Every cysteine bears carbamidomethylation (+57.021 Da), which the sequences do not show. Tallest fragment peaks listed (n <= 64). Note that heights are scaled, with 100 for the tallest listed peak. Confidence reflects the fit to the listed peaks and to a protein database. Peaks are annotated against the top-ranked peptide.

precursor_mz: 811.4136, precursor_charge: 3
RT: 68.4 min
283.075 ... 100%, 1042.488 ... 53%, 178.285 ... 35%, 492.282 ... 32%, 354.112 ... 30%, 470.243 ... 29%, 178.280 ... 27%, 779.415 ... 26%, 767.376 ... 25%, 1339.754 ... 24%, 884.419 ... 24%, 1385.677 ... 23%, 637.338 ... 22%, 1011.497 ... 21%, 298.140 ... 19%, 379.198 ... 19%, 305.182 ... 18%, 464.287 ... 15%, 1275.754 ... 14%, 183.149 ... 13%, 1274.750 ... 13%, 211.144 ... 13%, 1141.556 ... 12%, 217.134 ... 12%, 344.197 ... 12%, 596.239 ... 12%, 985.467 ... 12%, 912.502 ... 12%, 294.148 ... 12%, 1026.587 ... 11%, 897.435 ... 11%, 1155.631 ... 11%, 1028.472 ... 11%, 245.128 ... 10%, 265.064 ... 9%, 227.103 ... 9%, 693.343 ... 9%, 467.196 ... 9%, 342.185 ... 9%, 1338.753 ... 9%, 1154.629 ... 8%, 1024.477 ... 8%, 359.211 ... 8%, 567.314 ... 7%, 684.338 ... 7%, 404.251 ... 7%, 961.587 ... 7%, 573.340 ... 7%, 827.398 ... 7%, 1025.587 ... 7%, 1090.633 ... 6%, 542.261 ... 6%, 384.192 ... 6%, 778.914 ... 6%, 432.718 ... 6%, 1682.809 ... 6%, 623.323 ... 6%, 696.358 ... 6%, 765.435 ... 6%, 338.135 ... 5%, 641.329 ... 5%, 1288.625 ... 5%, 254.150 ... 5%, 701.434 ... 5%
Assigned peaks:
ion	m/z
y3+	305.182
PLM internal	342.185
b4-NH3+	379.198
y4+	404.251
PLMQ internal	470.243
b5-NH3+	492.282
y5+	567.314
b6-NH3+	623.323
y6+	696.358
y7+	827.398
y8+	884.419
y9+	985.467
y10-H2O+	1024.477
y10+	1042.488
y11+	1141.556
Candidates, best first:
* QAVPLMQPESPIVGTGMEYVSAK [90%]
Intensity explained: 26%; Cleavages seen: 9 of 22; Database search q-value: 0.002; Residues the ladder does not order: Q1-I12, S21-K23

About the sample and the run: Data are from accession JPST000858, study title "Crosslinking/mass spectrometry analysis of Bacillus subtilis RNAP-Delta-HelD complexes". Crosslinking mass spectrometry was used to probe how binding of the delta subunit and HelD reshapes Bacillus subtilis RNA polymerase. RNAP purified from a helD/rpoE deletion strain was assembled alone, with delta, with HelD, or with both. Each complex was crosslinked with sulfo-SDA and analysed unfractionated and as size-exclusion fractions enriched for crosslinked peptides. Sample details: organism: Bacillus subtilis; material: purified RNA polymerase complex; genotype: RNAP from helD and rpoE (delta) deletion strain; treatment: none (RNAP alone); extract: SEC-enriched crosslinked peptides; fraction: SEC fraction 6. Protease used: trypsin. Acquisition was done on Orbitrap Fusion Lumos.